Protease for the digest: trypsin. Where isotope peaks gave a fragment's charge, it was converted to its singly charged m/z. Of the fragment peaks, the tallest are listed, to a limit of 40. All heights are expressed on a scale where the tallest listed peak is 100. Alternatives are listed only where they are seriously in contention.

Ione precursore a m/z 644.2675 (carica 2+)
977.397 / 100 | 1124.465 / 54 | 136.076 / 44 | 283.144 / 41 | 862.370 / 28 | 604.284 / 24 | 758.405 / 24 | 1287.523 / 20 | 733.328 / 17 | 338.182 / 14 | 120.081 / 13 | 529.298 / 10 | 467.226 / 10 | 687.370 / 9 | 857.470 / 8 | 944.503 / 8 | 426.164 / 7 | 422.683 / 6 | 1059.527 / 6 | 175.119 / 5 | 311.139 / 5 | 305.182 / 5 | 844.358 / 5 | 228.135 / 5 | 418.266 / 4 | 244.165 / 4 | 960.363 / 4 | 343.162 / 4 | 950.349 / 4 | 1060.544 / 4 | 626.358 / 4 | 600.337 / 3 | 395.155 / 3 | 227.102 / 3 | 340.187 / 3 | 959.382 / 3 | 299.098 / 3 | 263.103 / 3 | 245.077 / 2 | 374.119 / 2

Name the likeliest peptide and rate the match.
YFDEEHEYR - 0.99

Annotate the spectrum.
120.081,imm(F)
136.076,imm(Y)
175.119,y1+
245.077,DE internal
263.103,FD internal
283.144,a2+
311.139,b2+
338.182,y2+
374.119,DEE internal
422.683,y6-H2O++
426.164,b3+
467.226,y3+
604.284,y4+
733.328,y5+
844.358,y6-H2O+
862.370,y6+
950.349,b7+
959.382,y7-H2O+
960.363,y7-NH3+
977.397,y7+
1124.465,y8+
1287.523,p+